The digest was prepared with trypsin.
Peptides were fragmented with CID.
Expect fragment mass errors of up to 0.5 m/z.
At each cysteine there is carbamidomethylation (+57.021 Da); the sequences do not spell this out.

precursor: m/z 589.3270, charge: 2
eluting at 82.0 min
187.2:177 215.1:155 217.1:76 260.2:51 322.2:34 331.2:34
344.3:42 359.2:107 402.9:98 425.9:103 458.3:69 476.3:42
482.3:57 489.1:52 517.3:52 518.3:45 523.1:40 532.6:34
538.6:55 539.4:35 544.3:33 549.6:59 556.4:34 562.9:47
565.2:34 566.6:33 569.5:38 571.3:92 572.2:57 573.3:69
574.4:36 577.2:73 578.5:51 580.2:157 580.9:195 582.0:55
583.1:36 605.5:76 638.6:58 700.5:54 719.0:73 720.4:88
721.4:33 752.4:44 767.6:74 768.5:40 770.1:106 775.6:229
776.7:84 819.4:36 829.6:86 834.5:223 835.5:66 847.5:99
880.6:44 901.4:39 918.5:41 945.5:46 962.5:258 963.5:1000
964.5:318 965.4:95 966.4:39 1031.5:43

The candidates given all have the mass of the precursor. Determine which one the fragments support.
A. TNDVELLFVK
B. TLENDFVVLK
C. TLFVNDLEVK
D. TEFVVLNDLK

TLENDFVVLK, listed as B.

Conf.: very high, 99%
Peak assignments:
963.5,y8
964.5,y8 iso1
834.5,y7
187.2,a2
580.2,precursor-H2O²⁺
215.1,b2
359.2,y3
720.4,b6 or y6
605.5,y5
573.3,b5
835.5,y7 iso1
482.3,y8²⁺
260.2,y2
945.5,y8-H2O
1031.5,b9
344.3,b3
918.5,b8
901.4,b8-NH3
819.4,b7